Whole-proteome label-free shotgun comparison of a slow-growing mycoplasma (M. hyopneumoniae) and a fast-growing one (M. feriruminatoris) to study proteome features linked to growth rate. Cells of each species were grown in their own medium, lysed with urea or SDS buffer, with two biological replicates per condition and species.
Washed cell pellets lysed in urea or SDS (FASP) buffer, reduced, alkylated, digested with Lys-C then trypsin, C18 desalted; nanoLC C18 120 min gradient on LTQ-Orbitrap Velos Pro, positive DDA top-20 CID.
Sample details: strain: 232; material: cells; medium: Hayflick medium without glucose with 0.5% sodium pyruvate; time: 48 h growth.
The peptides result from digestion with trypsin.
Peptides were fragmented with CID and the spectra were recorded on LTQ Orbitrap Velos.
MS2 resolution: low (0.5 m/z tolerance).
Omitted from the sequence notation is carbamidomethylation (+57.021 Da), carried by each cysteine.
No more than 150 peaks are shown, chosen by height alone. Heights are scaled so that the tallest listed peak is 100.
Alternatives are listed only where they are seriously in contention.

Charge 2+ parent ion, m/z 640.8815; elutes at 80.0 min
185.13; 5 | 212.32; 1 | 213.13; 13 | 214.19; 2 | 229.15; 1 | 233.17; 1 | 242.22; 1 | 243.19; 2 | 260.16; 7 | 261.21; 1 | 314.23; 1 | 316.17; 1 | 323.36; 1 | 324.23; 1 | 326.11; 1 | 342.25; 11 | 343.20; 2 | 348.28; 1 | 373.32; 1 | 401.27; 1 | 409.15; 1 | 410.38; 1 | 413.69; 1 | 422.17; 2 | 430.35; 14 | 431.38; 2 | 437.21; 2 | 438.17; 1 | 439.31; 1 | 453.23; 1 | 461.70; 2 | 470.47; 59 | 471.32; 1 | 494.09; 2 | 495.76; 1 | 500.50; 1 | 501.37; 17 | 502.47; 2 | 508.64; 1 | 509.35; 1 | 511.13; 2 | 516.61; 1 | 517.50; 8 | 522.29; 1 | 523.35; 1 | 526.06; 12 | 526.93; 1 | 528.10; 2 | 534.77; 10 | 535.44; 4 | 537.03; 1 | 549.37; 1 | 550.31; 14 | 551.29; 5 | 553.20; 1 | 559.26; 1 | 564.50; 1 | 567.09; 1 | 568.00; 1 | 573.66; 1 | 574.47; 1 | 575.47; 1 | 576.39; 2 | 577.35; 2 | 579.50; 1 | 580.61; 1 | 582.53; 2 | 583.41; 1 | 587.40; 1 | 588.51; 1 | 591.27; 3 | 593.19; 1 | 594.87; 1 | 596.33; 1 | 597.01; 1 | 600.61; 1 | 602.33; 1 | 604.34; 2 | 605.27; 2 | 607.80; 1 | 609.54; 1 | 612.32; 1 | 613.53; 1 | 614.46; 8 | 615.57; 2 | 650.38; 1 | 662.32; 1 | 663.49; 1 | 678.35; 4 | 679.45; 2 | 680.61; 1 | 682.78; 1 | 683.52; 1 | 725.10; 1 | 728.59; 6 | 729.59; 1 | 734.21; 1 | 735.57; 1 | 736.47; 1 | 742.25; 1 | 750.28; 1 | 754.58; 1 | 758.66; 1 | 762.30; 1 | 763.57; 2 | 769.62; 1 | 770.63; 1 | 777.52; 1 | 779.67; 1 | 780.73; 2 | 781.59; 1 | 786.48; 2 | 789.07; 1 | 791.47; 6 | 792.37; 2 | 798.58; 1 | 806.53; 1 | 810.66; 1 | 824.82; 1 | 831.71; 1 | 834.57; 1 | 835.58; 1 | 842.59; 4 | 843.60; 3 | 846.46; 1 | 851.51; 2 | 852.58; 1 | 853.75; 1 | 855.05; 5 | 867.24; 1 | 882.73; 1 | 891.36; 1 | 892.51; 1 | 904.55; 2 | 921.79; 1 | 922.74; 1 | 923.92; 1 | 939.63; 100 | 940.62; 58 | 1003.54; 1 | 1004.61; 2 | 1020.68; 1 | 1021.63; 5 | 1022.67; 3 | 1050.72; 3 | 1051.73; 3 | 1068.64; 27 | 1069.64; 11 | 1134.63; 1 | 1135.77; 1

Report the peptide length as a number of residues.
Residue count: 12.

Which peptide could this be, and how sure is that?
VLEPNNLAGILK, probability 0.99

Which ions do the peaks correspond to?
260.16: y2 +LK; 430.35: y4 +GI; 501.37: y5 +A; 614.46: y6 +L; 728.59: y7 +N; 842.59: y8 +N; 939.63: y9 +P; 470.47: y9^2; 1068.64: y10 +E; 534.77: y10^2; 213.13: b2 +VL; 342.25: b3 +E; 1021.63: b10; 1050.72: y10-H2O; 1051.73: y10-NH3; 526.06: y10-H2O^2; 185.13: a2; 431.38: y4 isotope; 502.47: y5 isotope; 615.57: y6 isotope; 729.59: y7 isotope; 843.60: y8 isotope; 940.62: y9 isotope; 1022.67: b10 isotope; 1069.64: y10 isotope

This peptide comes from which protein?
ATP synthase subunit alpha (atpA, Q601Z7, Mesomycoplasma hyopneumoniae), residues 481 to 492.

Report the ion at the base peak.
Ion: y9. m/z: 939.63. Corresponds to the last 9 residues (PNNLAGILK), charge 1+.